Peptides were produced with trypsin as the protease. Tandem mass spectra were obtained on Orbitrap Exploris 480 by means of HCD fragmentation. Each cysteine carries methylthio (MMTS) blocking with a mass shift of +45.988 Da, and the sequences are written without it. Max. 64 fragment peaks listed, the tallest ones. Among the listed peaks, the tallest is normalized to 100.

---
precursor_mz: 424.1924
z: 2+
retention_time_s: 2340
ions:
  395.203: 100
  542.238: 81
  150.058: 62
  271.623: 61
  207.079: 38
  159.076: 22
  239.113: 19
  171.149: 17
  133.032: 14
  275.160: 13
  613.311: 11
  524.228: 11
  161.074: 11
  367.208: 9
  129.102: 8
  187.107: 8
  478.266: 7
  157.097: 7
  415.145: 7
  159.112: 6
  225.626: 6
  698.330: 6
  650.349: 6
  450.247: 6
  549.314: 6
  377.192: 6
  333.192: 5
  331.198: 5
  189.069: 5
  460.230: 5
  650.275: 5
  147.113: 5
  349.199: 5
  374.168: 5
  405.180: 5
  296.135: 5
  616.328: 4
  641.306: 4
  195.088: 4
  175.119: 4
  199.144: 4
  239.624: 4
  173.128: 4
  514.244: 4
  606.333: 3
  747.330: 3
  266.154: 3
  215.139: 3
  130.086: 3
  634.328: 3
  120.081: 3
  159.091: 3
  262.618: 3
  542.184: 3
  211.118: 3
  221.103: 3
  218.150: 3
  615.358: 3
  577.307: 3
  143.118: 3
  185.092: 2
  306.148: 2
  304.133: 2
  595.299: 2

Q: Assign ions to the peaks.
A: 395.203 = b4; 542.238 = b5; 150.058 = y1; 271.623 = b5++; 207.079 = y2; 159.076 = int. TG; 239.113 = b2; 613.311 = a6; 524.228 = b5-H2O; 367.208 = a4; 129.102 = int. GV-CO; 157.097 = int. GV; 698.330 = b7; 377.192 = b4-H2O; 189.069 = y2-H2O; 405.180 = int. TGVM[Oxidation]; 296.135 = b3; 641.306 = b6; 514.244 = a5; 634.328 = b7-CH4SO; 262.618 = b5-H2O++; 211.118 = a2; 221.103 = b2-H2O; 577.307 = b6-CH4SO; 306.148 = y3; 304.133 = int. GVM[Oxidation]

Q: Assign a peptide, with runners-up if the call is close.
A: HTGVM[Oxidation]VGM - 99%

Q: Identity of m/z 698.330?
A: The peak at m/z 698.330 belongs to b7, i.e. the first 7 residues (HTGVMVG), charge 1+.

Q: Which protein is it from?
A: Actin (AXG93_763s1220, A0A176WPP5), residues 120 to 127; the same sequence is also encoded elsewhere (other genes: 4).